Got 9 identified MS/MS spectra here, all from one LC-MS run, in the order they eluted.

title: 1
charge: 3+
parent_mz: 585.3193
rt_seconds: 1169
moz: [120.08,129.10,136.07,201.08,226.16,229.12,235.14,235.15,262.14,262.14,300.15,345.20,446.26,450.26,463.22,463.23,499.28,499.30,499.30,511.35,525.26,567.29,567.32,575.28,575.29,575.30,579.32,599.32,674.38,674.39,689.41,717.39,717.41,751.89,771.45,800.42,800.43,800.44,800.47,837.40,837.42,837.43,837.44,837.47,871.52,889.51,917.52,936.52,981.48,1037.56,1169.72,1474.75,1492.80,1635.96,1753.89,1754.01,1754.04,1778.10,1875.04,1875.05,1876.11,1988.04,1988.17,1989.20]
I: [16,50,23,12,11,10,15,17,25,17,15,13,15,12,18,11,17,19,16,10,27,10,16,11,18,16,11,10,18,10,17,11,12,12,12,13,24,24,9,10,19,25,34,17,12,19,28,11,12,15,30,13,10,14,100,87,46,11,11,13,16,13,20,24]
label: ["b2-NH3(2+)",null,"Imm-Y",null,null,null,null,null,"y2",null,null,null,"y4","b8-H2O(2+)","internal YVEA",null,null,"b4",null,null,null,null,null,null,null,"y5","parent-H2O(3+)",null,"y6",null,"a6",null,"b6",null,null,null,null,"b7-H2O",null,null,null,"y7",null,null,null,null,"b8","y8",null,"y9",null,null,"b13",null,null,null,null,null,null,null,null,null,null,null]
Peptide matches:
1. RVKDFATVYVEAIKD - 0.99
PTMs: none | Backbone bonds with an ion: 8 of 14 | Taxon: Bos taurus | Precursor neutral mass: 1752.936 Da

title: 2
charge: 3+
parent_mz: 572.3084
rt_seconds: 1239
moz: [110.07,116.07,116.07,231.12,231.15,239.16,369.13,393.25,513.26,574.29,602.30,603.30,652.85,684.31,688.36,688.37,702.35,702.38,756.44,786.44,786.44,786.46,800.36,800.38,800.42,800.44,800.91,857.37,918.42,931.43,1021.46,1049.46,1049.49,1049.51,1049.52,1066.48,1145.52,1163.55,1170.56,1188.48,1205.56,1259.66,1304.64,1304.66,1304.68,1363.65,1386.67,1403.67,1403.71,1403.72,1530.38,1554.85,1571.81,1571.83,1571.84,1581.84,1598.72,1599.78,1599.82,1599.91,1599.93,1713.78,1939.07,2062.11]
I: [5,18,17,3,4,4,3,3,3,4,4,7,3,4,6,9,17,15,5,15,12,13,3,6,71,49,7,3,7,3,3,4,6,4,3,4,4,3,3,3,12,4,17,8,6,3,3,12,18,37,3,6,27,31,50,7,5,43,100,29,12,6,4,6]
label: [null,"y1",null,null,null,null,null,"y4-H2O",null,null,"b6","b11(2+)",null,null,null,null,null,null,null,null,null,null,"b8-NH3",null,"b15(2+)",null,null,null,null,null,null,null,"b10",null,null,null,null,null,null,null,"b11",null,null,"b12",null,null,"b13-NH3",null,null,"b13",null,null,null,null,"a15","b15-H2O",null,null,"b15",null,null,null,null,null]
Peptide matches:
1. RPGSGFTNTMRVVPVP - 0.90
PTMs: none | Backbone bonds with an ion: 6 of 15 | Taxon: Homo sapiens | Precursor neutral mass: 1713.903 Da

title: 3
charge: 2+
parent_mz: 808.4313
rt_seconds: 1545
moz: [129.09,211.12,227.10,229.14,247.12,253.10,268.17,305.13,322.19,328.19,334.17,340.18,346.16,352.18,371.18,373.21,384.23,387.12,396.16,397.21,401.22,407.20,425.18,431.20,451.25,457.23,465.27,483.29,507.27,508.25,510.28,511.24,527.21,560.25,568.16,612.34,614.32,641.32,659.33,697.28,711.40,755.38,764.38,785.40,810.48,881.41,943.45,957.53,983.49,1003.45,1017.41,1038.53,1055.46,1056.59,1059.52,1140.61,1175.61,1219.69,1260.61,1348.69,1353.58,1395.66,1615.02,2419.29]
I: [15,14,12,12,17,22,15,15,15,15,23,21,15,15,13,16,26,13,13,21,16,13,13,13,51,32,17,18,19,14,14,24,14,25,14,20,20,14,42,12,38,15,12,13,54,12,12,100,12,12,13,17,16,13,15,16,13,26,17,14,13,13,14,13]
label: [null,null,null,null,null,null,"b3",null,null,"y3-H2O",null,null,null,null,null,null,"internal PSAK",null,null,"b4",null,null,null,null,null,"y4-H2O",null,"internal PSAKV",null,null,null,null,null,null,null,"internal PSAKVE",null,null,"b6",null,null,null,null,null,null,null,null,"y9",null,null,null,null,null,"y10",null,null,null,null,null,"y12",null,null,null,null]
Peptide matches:
1. GPLEYVPSAKVEVVE - 0.90
PTMs: none | Backbone bonds with an ion: 4 of 14 | Taxon: Homo sapiens | Precursor neutral mass: 1614.848 Da

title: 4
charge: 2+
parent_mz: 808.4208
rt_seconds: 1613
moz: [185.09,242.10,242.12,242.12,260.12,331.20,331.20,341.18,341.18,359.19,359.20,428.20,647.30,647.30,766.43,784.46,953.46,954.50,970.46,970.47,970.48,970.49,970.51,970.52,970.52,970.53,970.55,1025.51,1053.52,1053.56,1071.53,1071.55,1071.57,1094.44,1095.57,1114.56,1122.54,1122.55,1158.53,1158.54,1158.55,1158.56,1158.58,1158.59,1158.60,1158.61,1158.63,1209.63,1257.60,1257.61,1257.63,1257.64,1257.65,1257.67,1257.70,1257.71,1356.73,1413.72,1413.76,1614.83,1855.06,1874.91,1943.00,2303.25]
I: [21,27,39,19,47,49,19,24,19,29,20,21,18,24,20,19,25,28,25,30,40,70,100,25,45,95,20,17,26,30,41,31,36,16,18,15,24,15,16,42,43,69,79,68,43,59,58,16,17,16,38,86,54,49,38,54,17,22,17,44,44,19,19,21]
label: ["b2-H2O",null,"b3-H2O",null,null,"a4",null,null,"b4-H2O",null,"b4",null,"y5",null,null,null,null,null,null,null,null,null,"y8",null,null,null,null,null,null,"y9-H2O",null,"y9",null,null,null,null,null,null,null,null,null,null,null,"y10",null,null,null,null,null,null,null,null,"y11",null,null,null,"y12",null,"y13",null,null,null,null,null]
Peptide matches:
1. TTGVVSTPLIRNGDW - 0.99
PTMs: none | Backbone bonds with an ion: 7 of 14 | Taxon: Homo sapiens | Precursor neutral mass: 1614.827 Da

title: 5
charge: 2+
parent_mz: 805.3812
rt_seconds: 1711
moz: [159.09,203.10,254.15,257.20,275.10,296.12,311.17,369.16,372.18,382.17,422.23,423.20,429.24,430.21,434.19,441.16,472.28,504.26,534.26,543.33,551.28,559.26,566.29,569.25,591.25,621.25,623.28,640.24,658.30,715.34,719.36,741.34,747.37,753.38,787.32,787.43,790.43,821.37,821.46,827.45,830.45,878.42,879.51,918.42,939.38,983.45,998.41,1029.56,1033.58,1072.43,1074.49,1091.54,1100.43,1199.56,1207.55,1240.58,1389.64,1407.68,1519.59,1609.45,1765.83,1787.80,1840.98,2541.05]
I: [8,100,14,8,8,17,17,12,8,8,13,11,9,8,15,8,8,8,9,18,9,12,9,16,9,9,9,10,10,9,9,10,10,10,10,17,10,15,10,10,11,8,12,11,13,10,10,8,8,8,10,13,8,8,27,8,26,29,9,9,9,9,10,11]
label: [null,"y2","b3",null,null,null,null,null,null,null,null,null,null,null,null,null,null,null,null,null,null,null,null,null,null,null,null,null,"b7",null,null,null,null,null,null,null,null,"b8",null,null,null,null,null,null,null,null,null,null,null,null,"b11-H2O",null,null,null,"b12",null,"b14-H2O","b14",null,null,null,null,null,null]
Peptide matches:
1. VGPDTTSYSLADLSPS - 0.90
PTMs: none | Backbone bonds with an ion: 5 of 15 | Taxon: Homo sapiens | Precursor neutral mass: 1608.748 Da

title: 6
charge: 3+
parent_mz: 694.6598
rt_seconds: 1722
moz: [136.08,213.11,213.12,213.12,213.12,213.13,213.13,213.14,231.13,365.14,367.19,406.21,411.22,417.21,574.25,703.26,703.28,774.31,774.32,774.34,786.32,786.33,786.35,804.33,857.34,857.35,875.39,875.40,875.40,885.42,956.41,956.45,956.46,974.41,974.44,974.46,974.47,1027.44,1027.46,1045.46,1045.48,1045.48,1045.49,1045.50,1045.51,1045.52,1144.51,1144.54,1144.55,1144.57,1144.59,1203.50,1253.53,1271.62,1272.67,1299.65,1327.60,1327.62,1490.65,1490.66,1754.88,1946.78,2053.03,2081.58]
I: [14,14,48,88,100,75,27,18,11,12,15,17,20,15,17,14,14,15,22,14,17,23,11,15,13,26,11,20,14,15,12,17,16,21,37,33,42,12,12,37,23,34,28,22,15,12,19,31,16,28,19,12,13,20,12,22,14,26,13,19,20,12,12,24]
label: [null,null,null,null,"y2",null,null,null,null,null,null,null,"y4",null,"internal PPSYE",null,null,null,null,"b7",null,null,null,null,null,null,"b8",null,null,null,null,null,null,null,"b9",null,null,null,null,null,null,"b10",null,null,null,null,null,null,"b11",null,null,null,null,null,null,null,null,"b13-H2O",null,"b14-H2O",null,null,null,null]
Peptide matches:
1. APPSYEETVAVNSYYPTPP - 0.90
PTMs: none | Backbone bonds with an ion: 7 of 18 | Taxon: Homo sapiens | Precursor neutral mass: 2080.958 Da

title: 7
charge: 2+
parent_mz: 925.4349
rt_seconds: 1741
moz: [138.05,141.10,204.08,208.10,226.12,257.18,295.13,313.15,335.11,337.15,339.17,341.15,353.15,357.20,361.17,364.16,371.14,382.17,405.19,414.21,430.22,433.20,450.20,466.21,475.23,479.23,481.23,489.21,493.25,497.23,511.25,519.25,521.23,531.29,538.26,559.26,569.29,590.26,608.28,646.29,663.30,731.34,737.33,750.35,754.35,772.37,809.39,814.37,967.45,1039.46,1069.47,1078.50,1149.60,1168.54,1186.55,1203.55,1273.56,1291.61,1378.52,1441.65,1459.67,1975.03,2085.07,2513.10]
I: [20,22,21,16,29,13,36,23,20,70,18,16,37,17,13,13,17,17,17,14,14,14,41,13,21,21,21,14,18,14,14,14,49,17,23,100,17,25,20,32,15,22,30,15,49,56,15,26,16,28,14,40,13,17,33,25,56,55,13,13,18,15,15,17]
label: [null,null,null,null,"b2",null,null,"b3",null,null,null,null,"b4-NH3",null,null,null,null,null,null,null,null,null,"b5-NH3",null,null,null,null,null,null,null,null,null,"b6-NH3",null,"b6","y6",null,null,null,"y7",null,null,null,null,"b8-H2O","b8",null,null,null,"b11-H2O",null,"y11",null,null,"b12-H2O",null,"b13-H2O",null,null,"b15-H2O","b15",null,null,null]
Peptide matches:
1. QPSGPASFPSTFSPAGSVE - 0.90
PTMs: none | Backbone bonds with an ion: 7 of 18 | Taxon: Homo sapiens | Precursor neutral mass: 1848.855 Da

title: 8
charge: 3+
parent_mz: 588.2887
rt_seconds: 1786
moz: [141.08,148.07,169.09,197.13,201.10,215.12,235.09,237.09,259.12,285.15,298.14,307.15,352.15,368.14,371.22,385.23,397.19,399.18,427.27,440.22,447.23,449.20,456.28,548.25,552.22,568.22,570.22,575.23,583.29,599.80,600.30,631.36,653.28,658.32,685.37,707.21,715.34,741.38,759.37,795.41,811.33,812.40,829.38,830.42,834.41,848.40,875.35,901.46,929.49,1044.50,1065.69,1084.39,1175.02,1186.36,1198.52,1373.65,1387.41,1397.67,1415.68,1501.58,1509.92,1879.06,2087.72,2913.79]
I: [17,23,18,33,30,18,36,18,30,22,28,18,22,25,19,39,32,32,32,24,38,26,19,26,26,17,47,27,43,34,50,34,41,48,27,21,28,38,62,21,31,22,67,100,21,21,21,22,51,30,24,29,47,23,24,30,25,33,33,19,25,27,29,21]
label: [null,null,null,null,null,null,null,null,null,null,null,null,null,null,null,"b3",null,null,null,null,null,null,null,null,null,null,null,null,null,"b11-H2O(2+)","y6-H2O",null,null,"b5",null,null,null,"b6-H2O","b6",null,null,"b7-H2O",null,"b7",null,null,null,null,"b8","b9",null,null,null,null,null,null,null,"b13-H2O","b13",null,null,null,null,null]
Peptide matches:
1. DLRSWTAVDTAAQISE - 0.90
PTMs: none | Backbone bonds with an ion: 7 of 15 | Taxon: Homo sapiens | Precursor neutral mass: 1761.844 Da

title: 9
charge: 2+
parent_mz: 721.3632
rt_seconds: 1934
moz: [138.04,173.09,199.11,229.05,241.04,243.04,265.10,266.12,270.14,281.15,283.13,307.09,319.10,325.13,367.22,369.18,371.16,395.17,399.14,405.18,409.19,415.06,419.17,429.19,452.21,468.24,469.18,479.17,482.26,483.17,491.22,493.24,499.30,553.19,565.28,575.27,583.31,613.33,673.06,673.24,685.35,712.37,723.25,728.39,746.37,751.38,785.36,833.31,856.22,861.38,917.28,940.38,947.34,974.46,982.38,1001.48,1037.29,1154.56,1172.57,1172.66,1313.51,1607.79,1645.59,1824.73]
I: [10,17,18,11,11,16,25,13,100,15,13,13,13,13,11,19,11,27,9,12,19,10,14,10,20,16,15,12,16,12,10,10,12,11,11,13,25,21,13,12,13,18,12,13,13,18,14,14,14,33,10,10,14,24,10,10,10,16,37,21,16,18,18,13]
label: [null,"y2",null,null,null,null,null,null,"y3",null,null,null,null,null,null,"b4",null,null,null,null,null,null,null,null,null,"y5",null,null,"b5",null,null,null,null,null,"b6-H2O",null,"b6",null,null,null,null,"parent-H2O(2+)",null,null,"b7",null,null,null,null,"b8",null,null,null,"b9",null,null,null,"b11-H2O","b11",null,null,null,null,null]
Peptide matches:
1. DPGVITYDLPTPPG - 0.99
PTMs: none | Backbone bonds with an ion: 8 of 13 | Taxon: Homo sapiens | Precursor neutral mass: 1440.712 Da

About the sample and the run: This sample is of Homo sapiens origin. Which protease was used? None; the peptides were measured undigested. Measurements were performed with TripleTOF 5600 as the instrument.